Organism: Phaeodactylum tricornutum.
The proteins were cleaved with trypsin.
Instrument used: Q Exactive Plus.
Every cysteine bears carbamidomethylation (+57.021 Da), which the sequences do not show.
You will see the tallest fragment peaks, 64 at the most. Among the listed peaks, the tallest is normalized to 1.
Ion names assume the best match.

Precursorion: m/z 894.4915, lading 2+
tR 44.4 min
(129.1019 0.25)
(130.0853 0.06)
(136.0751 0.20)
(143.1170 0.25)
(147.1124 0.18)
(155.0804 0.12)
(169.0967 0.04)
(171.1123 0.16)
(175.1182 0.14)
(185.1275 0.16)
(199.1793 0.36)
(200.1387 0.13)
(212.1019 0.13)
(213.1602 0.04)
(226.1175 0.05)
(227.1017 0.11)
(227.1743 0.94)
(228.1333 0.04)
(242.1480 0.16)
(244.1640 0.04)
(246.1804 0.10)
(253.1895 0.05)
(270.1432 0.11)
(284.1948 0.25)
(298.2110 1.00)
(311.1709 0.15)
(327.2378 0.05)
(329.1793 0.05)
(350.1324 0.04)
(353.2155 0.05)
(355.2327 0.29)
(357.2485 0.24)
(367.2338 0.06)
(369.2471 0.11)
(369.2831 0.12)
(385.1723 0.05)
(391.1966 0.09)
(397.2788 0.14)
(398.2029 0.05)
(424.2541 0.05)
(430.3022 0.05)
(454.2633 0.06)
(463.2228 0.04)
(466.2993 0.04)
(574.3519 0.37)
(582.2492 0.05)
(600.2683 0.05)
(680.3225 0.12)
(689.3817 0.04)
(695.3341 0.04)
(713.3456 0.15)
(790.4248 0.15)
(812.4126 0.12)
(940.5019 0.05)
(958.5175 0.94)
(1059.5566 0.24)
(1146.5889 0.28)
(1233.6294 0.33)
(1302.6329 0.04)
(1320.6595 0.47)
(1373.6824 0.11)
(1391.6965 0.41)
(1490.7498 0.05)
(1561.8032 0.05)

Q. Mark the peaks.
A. 129.10 [y1-H2O] | 130.09 [y1-NH3] | 143.12 [int(AV-CO)] | 147.11 [y1] | 169.10 [int(PA)] | 171.11 [int(AV)] | 185.13 [int(LA)] | 199.18 [a2] | 213.16 [int(LV)] | 227.17 [b2] | 242.15 [int(AVA)] | 246.18 [y2] | 270.14 [int(TPA)] | 284.19 [int(LAV)] | 298.21 [b3] | 329.18 [int(AVAS)] | 355.23 [int(LAVA)] | 369.28 [a4] | 385.17 [int(PATD)] | 397.28 [b4] | 430.30 [y4] | 574.35 [y6] | 689.38 [y7] | 790.42 [y8] | 940.50 [y10-H2O] | 958.52 [y10] | 1059.56 [y11] | 1146.59 [y12] | 1233.63 [y13] | 1320.66 [y14] | 1373.68 [y15-H2O] | 1391.70 [y15] | 1490.75 [y16] | 1561.80 [y17]

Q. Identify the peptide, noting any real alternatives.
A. ILAVASSSTPATDGSALVK
Est. probability: 0.99
Could also be: none in contention

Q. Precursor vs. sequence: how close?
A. By calculation the m/z is 894.4911, which means an error of +0.4 ppm.

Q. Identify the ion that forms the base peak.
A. mz=298.2110; ion=b3; description=the first 3 residues (ILA), charge 1+

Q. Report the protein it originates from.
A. Uncharacterized protein (PHATRDRAFT_46243, B7G0K2), residues 324 to 342.